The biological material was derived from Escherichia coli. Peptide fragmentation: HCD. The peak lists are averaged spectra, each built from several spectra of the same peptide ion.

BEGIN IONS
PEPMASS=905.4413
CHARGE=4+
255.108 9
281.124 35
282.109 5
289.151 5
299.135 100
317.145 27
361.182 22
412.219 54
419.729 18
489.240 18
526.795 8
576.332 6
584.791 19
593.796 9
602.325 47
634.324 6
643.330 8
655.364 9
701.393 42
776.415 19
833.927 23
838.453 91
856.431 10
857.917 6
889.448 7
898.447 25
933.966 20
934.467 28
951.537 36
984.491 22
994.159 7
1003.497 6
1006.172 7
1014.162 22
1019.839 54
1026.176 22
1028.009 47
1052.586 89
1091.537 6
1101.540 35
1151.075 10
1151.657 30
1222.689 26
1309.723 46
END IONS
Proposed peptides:
  KN[Deamidated]TTIPT[Phospho]KHSQ[Deamidated]VFSTAEDNQSAVTIHVLQGER: 99%
Modifications: deamidation on N2, phosphorylation on T7 and deamidation on Q11
Matched intensity: 64%
Labelled peaks: 361.182 [y(3)] | 419.729 [y(7)^2+] | 489.240 [y(4)] | 526.795 [y(9)^2+] | 576.332 [y(10)^2+] | 602.325 [y(5)] | 655.364 [y(12)^2+] | 701.393 [y(6)] | 776.415 [y(14)^2+] | 833.927 [y(15)^2+] | 838.453 [y(7)] | 889.448 [y(16)-H2O^2+] | 898.447 [y(16)^2+] | 933.966 [y(17)^2+] | 934.467 [y(17)^2+ isotope] | 951.537 [y(8)] | 984.491 [y(18)^2+] | 1028.009 [y(19)^2+] | 1052.586 [y(9)] | 1101.540 [y(20)^2+] | 1151.075 [y(21)^2+] | 1151.657 [y(10)] | 1222.689 [y(11)] | 1309.723 [y(12)]